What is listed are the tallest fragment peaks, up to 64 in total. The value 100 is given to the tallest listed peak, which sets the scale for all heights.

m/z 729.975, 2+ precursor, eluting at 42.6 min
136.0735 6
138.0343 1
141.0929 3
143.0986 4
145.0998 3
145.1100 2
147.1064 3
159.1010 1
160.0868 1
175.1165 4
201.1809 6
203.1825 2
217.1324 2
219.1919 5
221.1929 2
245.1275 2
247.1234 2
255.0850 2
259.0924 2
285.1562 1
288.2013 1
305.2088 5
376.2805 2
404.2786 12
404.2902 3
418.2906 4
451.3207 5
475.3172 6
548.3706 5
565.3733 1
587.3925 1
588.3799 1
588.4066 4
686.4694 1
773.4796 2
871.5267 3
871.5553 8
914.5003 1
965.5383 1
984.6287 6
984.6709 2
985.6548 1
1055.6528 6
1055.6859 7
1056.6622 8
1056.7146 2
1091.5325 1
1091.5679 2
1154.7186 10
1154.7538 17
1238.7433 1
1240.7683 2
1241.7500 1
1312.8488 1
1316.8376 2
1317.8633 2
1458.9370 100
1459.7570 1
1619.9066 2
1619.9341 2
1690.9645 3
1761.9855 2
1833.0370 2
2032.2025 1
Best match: [+304.2054]-VALTYRK[+304.2054], 35%; [+304.2054]-VAIGQVLLSVR, 25%
Observed mass: 1457.935 Da
Marked peaks for the first candidate:
- 136.0735: imm Y
- 376.2805: a1
- 404.2786: b1
- 451.3207: y1
- 475.3172: b2
- 588.4066: b3
- 871.5267: y4
- 984.6287: y5
- 1055.6528: y6

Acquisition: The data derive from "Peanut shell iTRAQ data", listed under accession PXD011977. The sample comes from Arachis hypogaea. The sample: run type: fraction series; material: shell; extract: high-pH reversed-phase peptide fraction; itraq channels: mixed treatment conditions. The digest was prepared with trypsin. Run on TripleTOF 5600.